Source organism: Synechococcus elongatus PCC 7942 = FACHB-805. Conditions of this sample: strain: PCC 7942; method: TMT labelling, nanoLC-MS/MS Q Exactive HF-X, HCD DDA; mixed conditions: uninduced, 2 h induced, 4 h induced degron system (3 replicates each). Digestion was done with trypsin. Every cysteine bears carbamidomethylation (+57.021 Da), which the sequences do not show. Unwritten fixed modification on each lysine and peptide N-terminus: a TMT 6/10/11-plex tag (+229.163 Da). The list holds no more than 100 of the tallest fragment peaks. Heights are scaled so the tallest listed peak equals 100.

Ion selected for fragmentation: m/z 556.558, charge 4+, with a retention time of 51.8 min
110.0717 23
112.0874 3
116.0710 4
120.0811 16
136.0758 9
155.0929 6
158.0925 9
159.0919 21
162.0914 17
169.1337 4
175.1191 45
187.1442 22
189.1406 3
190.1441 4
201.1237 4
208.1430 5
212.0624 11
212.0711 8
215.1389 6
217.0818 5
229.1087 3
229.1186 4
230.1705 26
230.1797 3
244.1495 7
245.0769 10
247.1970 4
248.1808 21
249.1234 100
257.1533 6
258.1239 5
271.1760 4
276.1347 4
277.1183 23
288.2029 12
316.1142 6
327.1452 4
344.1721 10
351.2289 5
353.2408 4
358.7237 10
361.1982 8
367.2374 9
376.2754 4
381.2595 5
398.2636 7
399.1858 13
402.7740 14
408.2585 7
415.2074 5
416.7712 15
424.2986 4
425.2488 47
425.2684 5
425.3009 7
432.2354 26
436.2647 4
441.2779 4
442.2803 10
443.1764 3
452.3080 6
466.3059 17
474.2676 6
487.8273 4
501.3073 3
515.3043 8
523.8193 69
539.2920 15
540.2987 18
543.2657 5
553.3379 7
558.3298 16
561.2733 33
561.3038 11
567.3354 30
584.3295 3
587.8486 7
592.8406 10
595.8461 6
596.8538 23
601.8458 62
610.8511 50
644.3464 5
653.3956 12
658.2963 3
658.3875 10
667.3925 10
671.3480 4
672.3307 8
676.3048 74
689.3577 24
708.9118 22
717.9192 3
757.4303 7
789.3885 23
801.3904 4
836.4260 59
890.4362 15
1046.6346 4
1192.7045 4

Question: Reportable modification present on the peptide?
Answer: The answer is no.

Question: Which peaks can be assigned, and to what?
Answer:
175.12	y1
361.20	y2
432.24	y3
561.27	y4
676.30	y5
789.39	y6
890.44	y7
367.24	b4²⁺
416.77	b5²⁺
466.31	b6²⁺
1046.63	b7
523.82	b7²⁺
567.34	b8²⁺
610.85	b9²⁺
667.39	b10²⁺
717.92	b11²⁺
158.09	y1-NH3
344.17	y2-NH3
415.21	y3-NH3
543.27	y4-H2O
658.30	y5-H2O
358.72	b4-NH3²⁺
408.26	b5-NH3²⁺
515.30	b7-NH3²⁺
558.33	b8-H2O²⁺
601.85	b9-H2O²⁺
658.39	b10-H2O²⁺
708.91	b11-H2O²⁺
187.14	int LT-CO
201.12	int SL
215.14	int LT
217.08	int DE-CO
229.12	int ID
245.08	int DE
258.12	int AW
316.11	int DEA
110.07	imm H
112.09	imm R-NH3
159.09	imm W
230.17	tag ion

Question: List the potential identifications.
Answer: LRPHVVDSSLTIDEAWR
Confidence: 0.99

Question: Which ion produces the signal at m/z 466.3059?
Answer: The identity of the m/z 466.3059 peak is b6²⁺: the first 6 residues (LRPHVV), charge 2+.